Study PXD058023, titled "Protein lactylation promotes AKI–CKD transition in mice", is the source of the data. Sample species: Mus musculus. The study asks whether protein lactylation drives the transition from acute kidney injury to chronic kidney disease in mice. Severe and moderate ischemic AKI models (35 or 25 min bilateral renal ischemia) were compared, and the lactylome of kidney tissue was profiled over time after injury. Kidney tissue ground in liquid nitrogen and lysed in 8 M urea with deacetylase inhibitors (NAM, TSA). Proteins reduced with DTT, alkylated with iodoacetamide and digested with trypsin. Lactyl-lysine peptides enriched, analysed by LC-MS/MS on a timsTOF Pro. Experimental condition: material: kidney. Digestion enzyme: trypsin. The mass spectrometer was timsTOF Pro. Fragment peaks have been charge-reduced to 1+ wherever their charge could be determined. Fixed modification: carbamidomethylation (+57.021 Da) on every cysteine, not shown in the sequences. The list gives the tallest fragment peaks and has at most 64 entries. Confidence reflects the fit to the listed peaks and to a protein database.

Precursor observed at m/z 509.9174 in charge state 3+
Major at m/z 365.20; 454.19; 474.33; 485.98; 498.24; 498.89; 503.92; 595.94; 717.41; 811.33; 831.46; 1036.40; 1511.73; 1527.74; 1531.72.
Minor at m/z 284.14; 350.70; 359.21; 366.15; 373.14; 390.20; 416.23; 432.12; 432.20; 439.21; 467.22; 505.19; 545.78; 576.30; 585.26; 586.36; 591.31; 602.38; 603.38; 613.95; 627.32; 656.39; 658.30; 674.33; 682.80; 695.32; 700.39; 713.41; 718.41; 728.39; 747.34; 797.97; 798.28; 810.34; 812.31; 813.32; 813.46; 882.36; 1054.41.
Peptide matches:
1. KYM[+15.9949]EENDQLK[+86.0368]K (prob. 70%)
2. KYM[+15.9949]EENDQLKK[+86.0368] (prob. 15%)
The fragments leave the site open.
Source protein: B-cell receptor-associated protein 31 (Bcap31, Q61335)
Taxon: Mus musculus
Neutral mass: 1526.730 Da
Peak identities (best match): y_5-NH3^2 = 350.70; y_5^2 = 359.21; y_6^2 = 416.23; b_3 = 439.21; y_10^3 = 467.22; y_3 = 474.33; precursor-H2O^3 = 503.92; y_4 = 602.38; b_10-NH3^2 = 682.80; y_5-NH3 = 700.39; y_5 = 717.41; b_6 = 811.33; y_6-H2O = 813.46; y_6 = 831.46; b_8-H2O = 1036.40; b_8 = 1054.41; precursor = 1527.74